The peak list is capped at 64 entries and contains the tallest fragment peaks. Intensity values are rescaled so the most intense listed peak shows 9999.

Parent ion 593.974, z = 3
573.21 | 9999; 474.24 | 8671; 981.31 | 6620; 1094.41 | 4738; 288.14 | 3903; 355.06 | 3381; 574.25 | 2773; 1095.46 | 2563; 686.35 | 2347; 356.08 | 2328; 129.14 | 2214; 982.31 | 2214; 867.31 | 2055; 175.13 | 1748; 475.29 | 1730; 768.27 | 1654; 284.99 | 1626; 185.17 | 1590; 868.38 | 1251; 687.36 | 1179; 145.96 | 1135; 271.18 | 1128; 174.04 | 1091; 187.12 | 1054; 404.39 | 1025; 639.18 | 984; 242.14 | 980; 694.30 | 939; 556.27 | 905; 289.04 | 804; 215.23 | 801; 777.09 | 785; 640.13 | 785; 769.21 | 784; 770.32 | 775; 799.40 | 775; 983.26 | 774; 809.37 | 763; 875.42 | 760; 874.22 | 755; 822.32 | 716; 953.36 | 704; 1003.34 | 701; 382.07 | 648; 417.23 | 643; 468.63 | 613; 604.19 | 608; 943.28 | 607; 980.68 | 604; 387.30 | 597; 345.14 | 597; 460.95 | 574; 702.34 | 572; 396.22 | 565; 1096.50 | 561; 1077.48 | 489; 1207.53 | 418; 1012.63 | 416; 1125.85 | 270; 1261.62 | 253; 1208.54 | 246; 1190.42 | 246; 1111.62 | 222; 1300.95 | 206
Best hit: [Acetyl]-MNVDHEVNLLVGEIR, probability 99%
PTMs: acetylation on the N-terminus; Monoisotopic mass: 1778.8985 Da; Matched intensity: 67%; Precursor neutral mass: 1778.900 Da
Matched peaks: a1 145.96, b1 174.04, y1 175.13, y2-NH3 271.18, y2 288.14, y3 417.23, y4 474.24, y4 13C 475.29, y5-NH3 556.27, y5 573.21, y5 13C 574.25, b10++ 604.19, b5 639.18, y6 686.35, y6 13C 687.36, b6 768.27, b6 13C 769.21, y7 799.40, b7 867.31, b7 13C 868.38, b8 981.31, b8 13C 982.31, y9 1012.63, b9-NH3 1077.48, b9 1094.41, b9 13C 1095.46, b10 1207.53, b10 13C 1208.54, y11-NH3 1261.62

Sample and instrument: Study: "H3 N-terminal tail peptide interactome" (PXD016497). The sample was taken from Xenopus laevis. Protease: trypsin. Note that the data were acquired on Orbitrap Fusion with HCD fragmentation. Expect fragment mass errors of up to 0.5 m/z.